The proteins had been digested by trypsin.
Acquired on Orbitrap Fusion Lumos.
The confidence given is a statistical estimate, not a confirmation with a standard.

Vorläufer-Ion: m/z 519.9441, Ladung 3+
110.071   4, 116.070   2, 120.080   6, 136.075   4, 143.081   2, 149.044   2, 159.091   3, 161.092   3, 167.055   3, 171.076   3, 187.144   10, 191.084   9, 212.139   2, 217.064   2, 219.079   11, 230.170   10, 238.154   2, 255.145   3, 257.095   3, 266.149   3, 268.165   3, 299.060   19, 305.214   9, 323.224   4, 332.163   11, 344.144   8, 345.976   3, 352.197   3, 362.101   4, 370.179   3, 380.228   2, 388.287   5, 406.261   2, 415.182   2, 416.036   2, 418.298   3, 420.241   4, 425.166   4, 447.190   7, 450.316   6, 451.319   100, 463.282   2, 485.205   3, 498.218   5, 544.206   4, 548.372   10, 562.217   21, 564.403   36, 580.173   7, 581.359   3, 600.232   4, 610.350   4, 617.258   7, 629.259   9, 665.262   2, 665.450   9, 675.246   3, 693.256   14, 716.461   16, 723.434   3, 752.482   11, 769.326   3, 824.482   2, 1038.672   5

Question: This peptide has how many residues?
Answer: 11 residues in total.

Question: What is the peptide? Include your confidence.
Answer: M(+15.99)ALDDMISTLK(+304.21) (prob. 99%)

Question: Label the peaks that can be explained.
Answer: y1 451.319; y2 564.403; y3 665.450; y4 752.482; b2 219.079; b3 332.163; b4 447.190; b5 562.217; b6 693.256; b3-64 268.165; b5-64 498.218; b5-18 544.206; b6-64 629.259; b6-18 675.246; a2 191.084; a6 665.262; int(LDD) 344.144; int(DDM) 362.101; int(ALDD) 415.182; tag ion 305.214

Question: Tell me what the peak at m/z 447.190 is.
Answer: m/z 447.190 is assigned as b4, that is, the first 4 residues (MALD), charge 1+.

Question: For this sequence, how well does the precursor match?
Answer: By calculation the m/z is 519.9444, which means an error of -0.6 ppm.

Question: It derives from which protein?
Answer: T-complex protein 1 subunit gamma (Cct3, P80318), residues 128 to 138.